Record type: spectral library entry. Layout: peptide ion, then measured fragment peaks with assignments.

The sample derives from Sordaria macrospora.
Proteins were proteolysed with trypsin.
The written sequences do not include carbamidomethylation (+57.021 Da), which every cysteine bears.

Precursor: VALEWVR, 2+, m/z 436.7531
<peaks>
70.065 : 3%
72.081 : 100% <imm. V>
86.097 : 35% <imm. L/I>
101.071 : 1%
126.446 : 1%
129.102 : 1%
143.117 : 55% <a2>
157.133 : 6% <int AL-CO>
159.091 : 6% <imm. W>
171.112 : 48% <b2>
173.128 : 6%
175.119 : 17% <y1>
185.128 : 4% <int AL>
201.123 : 4%
211.179 : 1%
215.138 : 9% <int LE-CO>
239.174 : 2%
243.133 : 10% <int LE>
244.166 : 3%
257.162 : 2% <y2-NH3>
274.186 : 4% <y2>
284.196 : 2% <b3>
286.154 : 1% <y4-H2O++>
351.697 : 1% <y5++>
429.214 : 3% <int LEW>
443.240 : 4% <y3-NH3>
460.267 : 42% <y3>
475.130 : 1%
529.749 : 1%
571.294 : 4% <y4-H2O>
573.361 : 1%
589.310 : 40% <y4>
690.475 : 1%
702.259 : 1%
702.392 : 58% <y5>
773.432 : 26% <y6>
</peaks>
Chance of being right: 0.99

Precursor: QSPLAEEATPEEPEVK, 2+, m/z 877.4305
<peaks>
126.452 : 3%
129.102 : 8% <y1-H2O>
130.087 : 3% <y1-NH3>
147.113 : 9% <y1>
170.092 : 5%
171.076 : 7%
175.119 : 4%
183.149 : 23% <int PL-CO>
188.103 : 8% <a2>
198.087 : 10% <b2-H2O>
198.517 : 5%
199.109 : 2% <int TP>
201.087 : 6% <int AE>
211.144 : 14% <int PL>
216.097 : 11% <b2>
221.103 : 3%
227.102 : 9% <int PE>
239.114 : 11%
246.180 : 14% <y2>
249.097 : 9%
267.108 : 38%
278.114 : 8%
282.181 : 16% <int PLA>
285.158 : 2% <a3>
296.123 : 17% <b3-NH3>
298.178 : 2% <int SPL>
306.119 : 4%
326.170 : 5% <int PEV>
330.129 : 8% <int AEE>
356.145 : 13% <int PEE>
360.201 : 2%
368.155 : 5%
381.213 : 13%
401.167 : 2% <int AEEA>
408.224 : 4% <b4-H2O>
409.208 : 25% <b4-NH3>
411.223 : 16% <int PLAE>
472.276 : 68% <y4>
479.262 : 4% <b5-H2O>
480.246 : 21% <b5-NH3>
497.271 : 5% <b5>
516.292 : 6%
540.266 : 13% <int PLAEE>
582.241 : 3% <int PEEPE>
583.311 : 5% <y5-H2O>
601.323 : 12% <y5>
608.297 : 7% <b6-H2O>
609.289 : 9% <b6-NH3>
611.302 : 10% <int PLAEEA>
626.311 : 2% <b6>
681.303 : 5% <int PEEPEV>
694.341 : 6%
712.346 : 11% <y6-H2O>
737.335 : 3%
739.331 : 3%
756.364 : 2%
761.370 : 6% <y14-NH3++>
769.881 : 3% <y14++>
770.383 : 28%
780.396 : 3%
781.377 : 2%
809.386 : 5%
827.411 : 100% <y7>
846.429 : 2%
859.916 : 15%
868.919 : 63% <p-NH3++>
909.421 : 2% <b9-H2O>
910.432 : 6%
911.448 : 2%
927.464 : 2%
928.461 : 32% <y8>
982.477 : 2% <y9-NH3>
999.494 : 33% <y9>
1014.496 : 15%
1110.512 : 3%
1111.531 : 6%
1122.459 : 2%
1128.538 : 27% <y10>
1129.541 : 28% <y10 13C>
1130.522 : 16%
1239.564 : 3% <y11-H2O>
1240.558 : 9% <y11-NH3>
1243.605 : 3%
1257.581 : 28% <y11>
1258.584 : 29% <y11 13C>
1264.543 : 2%
1265.557 : 8% <b12-NH3>
1293.587 : 3%
1311.618 : 2%
1328.634 : 12%
1329.626 : 43%
1348.710 : 2%
1387.671 : 17%
1442.704 : 5%
1470.676 : 9%
1487.717 : 6%
1488.717 : 44%
1491.667 : 4%
1539.777 : 28%
1617.720 : 13%
</peaks>
Chance of being right: 0.99

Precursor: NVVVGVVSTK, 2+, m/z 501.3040
<peaks>
72.081 : 36% <imm. V>
74.060 : 3% <imm. T>
84.045 : 2%
84.081 : 8% <imm. K-NH3>
86.097 : 29%
87.056 : 3% <a1>
88.040 : 8%
101.071 : 3%
102.055 : 2%
104.053 : 3%
110.072 : 6%
115.087 : 3%
120.081 : 7%
127.087 : 5%
129.066 : 2%
129.102 : 30% <y1-H2O>
130.086 : 3% <y1-NH3>
136.075 : 6%
141.102 : 8%
143.082 : 3%
143.118 : 4%
147.113 : 14% <y1>
155.118 : 2%
157.097 : 2% <int VG>
157.133 : 3%
169.097 : 12%
171.113 : 4%
171.149 : 7% <int VV-CO>
173.129 : 2%
175.119 : 8%
185.091 : 2%
185.129 : 12%
186.124 : 100% <a2>
196.985 : 2%
197.129 : 2%
199.144 : 5% <int VV>
201.123 : 2%
211.144 : 2%
214.119 : 48% <b2>
218.150 : 24%
219.117 : 5%
226.118 : 1%
230.149 : 2% <y2-H2O>
233.096 : 2%
239.175 : 3%
240.134 : 2%
242.150 : 3%
242.186 : 2%
244.166 : 5%
246.156 : 2%
248.161 : 4% <y2>
254.151 : 2%
256.165 : 10% <int VVG>
283.176 : 2%
284.197 : 20%
295.176 : 2% <b3-H2O>
313.187 : 18% <b3>
317.182 : 3% <y3-H2O>
317.218 : 15%
325.187 : 2%
327.238 : 10%
335.192 : 17% <y3>
355.235 : 18% <int VVVG>
359.240 : 1%
372.229 : 3%
373.714 : 3%
388.204 : 1%
388.256 : 4%
399.234 : 3%
399.271 : 8%
400.237 : 10%
424.255 : 3%
426.232 : 2%
430.257 : 2%
434.262 : 12% <y4>
454.305 : 2%
465.775 : 2%
472.322 : 3%
483.251 : 2%
488.284 : 1%
489.281 : 5%
518.292 : 1%
525.305 : 2%
533.328 : 3% <y5>
590.352 : 30% <y6>
617.326 : 10%
621.823 : 6%
642.431 : 2%
686.347 : 3%
689.420 : 34% <y7>
691.348 : 4%
729.461 : 1%
745.423 : 1%
746.425 : 7%
756.426 : 3%
770.471 : 1% <y8-H2O>
786.473 : 3%
788.488 : 46% <y8>
859.503 : 3%
897.537 : 5%
</peaks>
Chance of being right: 0.99

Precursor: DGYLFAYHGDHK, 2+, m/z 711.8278
<peaks>
101.496 : 2%
102.055 : 3%
110.072 : 21% <imm. H>
120.081 : 5% <imm. F>
126.424 : 3%
126.443 : 4%
126.455 : 5%
126.466 : 5%
129.102 : 32% <y1-H2O>
130.086 : 15% <y1-NH3>
136.076 : 100% <imm. Y>
147.113 : 29% <y1>
156.078 : 3%
187.144 : 8%
189.456 : 2%
196.807 : 7%
203.104 : 2%
215.140 : 5%
230.151 : 3%
244.165 : 10%
246.181 : 2%
248.160 : 14%
253.090 : 3% <int DH>
258.145 : 12%
261.161 : 4%
266.160 : 8% <y2-H2O>
267.151 : 3%
276.156 : 10%
284.171 : 24% <y2>
296.933 : 2%
308.126 : 6% <a3>
309.154 : 3%
310.114 : 4% <int HGD>
311.172 : 6%
336.119 : 50% <b3>
341.220 : 21%
388.219 : 3%
389.240 : 3%
398.239 : 17%
420.239 : 3%
421.219 : 8%
449.205 : 18% <b4>
456.218 : 11% <y4>
478.239 : 3%
496.172 : 3%
511.326 : 3%
544.215 : 5%
547.785 : 4%
575.261 : 7% <y5-H2O>
593.277 : 16% <y5>
604.242 : 4%
679.887 : 25%
691.277 : 6%
700.398 : 4%
703.362 : 2%
717.318 : 3%
738.335 : 7% <y6-H2O>
756.338 : 16% <y6>
809.375 : 5% <y7-H2O>
819.403 : 10%
827.372 : 30% <y7>
828.341 : 4%
879.213 : 4%
895.407 : 5%
900.503 : 7%
933.409 : 5%
943.564 : 4%
948.447 : 8%
949.433 : 6% <b8-H2O>
957.514 : 45%
971.547 : 7%
974.452 : 48% <y8>
1028.576 : 8%
1065.493 : 7%
1087.521 : 22% <y9>
1094.562 : 21%
1111.626 : 5%
1139.461 : 8% <b10>
1404.715 : 52%
</peaks>
Chance of being right: 0.99

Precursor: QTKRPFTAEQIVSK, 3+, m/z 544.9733
<peaks>
120.079 : 8% <imm. F>
126.448 : 2%
129.102 : 56% <y1-H2O>
130.065 : 4%
130.087 : 17% <y1-NH3>
136.076 : 9%
140.071 : 2%
145.098 : 2% <int TA-CO>
147.112 : 30% <y1>
173.092 : 5% <int TA>
175.119 : 10%
184.107 : 4%
185.092 : 3%
187.107 : 10% <int VS>
197.852 : 4%
198.124 : 2%
199.108 : 3%
201.087 : 5% <int AE>
212.103 : 5% <b2-H2O>
216.134 : 17% <y2-H2O>
217.135 : 4% <y2-H2O 13C>
234.144 : 60% <y2>
240.097 : 3% <int EQ-H2O>
253.092 : 2%
257.124 : 5%
258.109 : 2% <int EQ>
303.174 : 3%
318.178 : 2%
329.143 : 3% <int AEQ>
333.213 : 17% <y3>
352.165 : 3%
357.210 : 3%
371.195 : 2% <int EQI>
390.204 : 3%
399.229 : 2%
408.235 : 5%
421.735 : 2%
431.266 : 3%
437.220 : 3%
446.296 : 5% <y4>
457.256 : 2%
486.752 : 2%
494.735 : 5%
497.280 : 6% <b4-NH3>
508.275 : 2%
513.274 : 3%
518.303 : 6%
521.279 : 7% <b9-H2O++>
527.627 : 2%
533.629 : 3%
543.270 : 2%
557.331 : 3% <y5-NH3>
572.307 : 2%
574.354 : 10% <y5>
576.297 : 2%
576.797 : 3%
585.305 : 16% <b10-H2O++>
593.801 : 5%
605.339 : 12%
641.847 : 7% <b11-H2O++>
664.831 : 4%
691.884 : 11%
692.370 : 11%
693.363 : 2%
702.906 : 9%
703.393 : 10% <y6>
713.407 : 2%
734.390 : 7%
741.408 : 2% <b6-NH3>
753.423 : 3%
757.389 : 3%
758.412 : 3%
774.433 : 11% <y7>
779.399 : 10%
798.382 : 7%
824.441 : 2%
835.432 : 2%
850.433 : 4%
865.459 : 2%
875.476 : 3% <y8>
885.481 : 3%
897.441 : 9%
913.491 : 3% <b8-NH3>
921.469 : 3%
961.450 : 3%
1042.540 : 18%
1059.568 : 20%
1060.543 : 2%
1153.578 : 17%
1170.598 : 99% <b10-NH3>
1187.618 : 14% <b10>
1255.692 : 21%
1257.633 : 14%
1265.673 : 5%
1283.646 : 3%
1283.691 : 34%
1284.672 : 3%
1313.130 : 2%
1597.869 : 6%
1615.895 : 100%
</peaks>
Chance of being right: 0.99